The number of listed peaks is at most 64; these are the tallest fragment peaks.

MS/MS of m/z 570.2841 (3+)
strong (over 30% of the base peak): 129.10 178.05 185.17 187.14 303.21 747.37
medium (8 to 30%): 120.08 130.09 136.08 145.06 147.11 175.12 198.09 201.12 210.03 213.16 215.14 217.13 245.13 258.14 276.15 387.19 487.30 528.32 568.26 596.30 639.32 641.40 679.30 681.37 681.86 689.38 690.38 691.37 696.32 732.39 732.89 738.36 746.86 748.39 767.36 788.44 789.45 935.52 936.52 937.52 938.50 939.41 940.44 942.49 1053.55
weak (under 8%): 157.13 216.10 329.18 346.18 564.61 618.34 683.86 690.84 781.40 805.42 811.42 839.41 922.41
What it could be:
* GSALKALEGDAQYEEK (prob. 0.99)
PTMs: none | Chemical formula: C73H117N19O28 | Calculated mass: 1707.8315 Da | Precursor error: -0.6 ppm | Explained intensity: 32% | Bonds covered: 11 of 15 | Protein's organism: Staphylococcus aureus | Observed mass: 1707.830 Da | Order taken from the database: G1-S2, K5-A6, G9-D10, Y13-E14
Ions assigned: 747.37 y13 2+, 129.10 y1-H2O, 568.26 y4, 939.41 y8, 136.08 imm Y, 738.36 y13-H2O 2+, 198.09 b3-H2O, 767.36 y6, 696.32 y5, 145.06 b2, 641.40 b7, 679.30 y5-NH3, 147.11 y1, 258.14 y2-H2O, 130.09 y1-NH3, 276.15 y2, 387.19 y3-H2O, 942.49 b10, 528.32 b6, 690.84 y12 2+, 564.61 precursor-NH3 3+, 216.10 b3, 329.18 b4

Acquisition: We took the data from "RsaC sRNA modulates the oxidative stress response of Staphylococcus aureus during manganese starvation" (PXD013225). Derived from Staphylococcus aureus. Sample conditions: material: cytoplasmic proteins; method: label-free nanoLC-MS/MS. The proteins had been digested by trypsin.